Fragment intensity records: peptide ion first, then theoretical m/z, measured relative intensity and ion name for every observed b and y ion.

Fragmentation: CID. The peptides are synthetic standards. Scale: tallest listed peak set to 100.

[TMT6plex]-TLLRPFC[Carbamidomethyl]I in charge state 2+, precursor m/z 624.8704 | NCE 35
292.13 : 27 "y_2"
331.22 : 25 "b_1"
357.25 : 29 "b_4^2+"
405.77 : 7 "b_5^2+"
439.20 : 2 "y_3"
444.30 : 34 "b_2"
479.31 : 29 "b_6^2+"
536.25 : 53 "y_4"
557.39 : 40 "b_3"
559.32 : 100 "b_7^2+"
692.35 : 21 "y_5"
713.49 : 39 "b_4"
805.44 : 34 "y_6"
918.52 : 42 "y_7"
957.61 : 4 "b_6"
1117.64 : 1 "b_7"

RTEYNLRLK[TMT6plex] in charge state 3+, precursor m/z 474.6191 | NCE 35
245.18 : 2 "y_2^2+"
258.16 : 3 "b_2"
323.23 : 4 "y_3^2+"
332.66 : 1 "b_5^2+"
376.28 : 55 "y_1"
379.78 : 6 "y_4^2+"
387.20 : 22 "b_3"
389.20 : 4 "b_6^2+"
436.80 : 6 "y_5^2+"
467.25 : 30 "b_7^2+"
489.36 : 43 "y_2"
518.33 : 57 "y_6^2+"
523.79 : 8 "b_8^2+"
550.26 : 10 "b_4"
582.85 : 18 "y_7^2+"
633.37 : 100 "y_8^2+"
664.30 : 19 "b_5"
758.54 : 1 "y_4"
777.39 : 6 "b_6"

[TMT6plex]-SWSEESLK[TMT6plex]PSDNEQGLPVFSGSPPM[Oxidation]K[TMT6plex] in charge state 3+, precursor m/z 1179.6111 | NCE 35
376.28 : 2 "y_1"
474.75 : 1 "y_7^2+"
548.29 : 1 "y_8^2+"
590.31 : 1 "b_3"
646.35 : 1 "y_10^2+"
702.89 : 2 "y_11^2+"
703.39 : 23 "b_8^2+"
717.42 : 17 "y_4"
719.36 : 7 "b_4"
795.43 : 5 "y_13^2+"
804.45 : 4 "y_5"
848.40 : 7 "b_5"
852.95 : 54 "b_11^2+"
861.47 : 7 "y_6"
909.97 : 38 "b_12^2+"
935.43 : 3 "b_6"
948.50 : 9 "y_7"
974.49 : 10 "y_16^2+"
1038.52 : 13 "b_14^2+"
1048.51 : 6 "b_7"
1067.03 : 23 "b_15^2+"
1095.57 : 8 "y_8"
1123.57 : 100 "b_16^2+"
1221.63 : 16 "b_18^2+"
1245.16 : 4 "y_19^2+"
1291.69 : 35 "y_10"
1295.17 : 8 "b_19^2+"
1301.70 : 1 "y_20^2+"
1338.68 : 7 "b_20^2+"
1345.22 : 5 "y_21^2+"
1367.19 : 7 "b_21^2+"
1404.78 : 2 "y_11"
1405.77 : 17 "b_8"
1409.74 : 2 "y_22^2+"
1410.71 : 26 "b_22^2+"
1459.23 : 1 "b_23^2+"
1461.80 : 3 "y_12"
1517.78 : 3 "y_24^2+"
1581.28 : 1 "b_25^2+"
1589.86 : 3 "y_13"
1610.82 : 1 "y_25^2+"
1704.88 : 5 "b_11"
1832.94 : 8 "y_15"
1947.97 : 1 "y_16"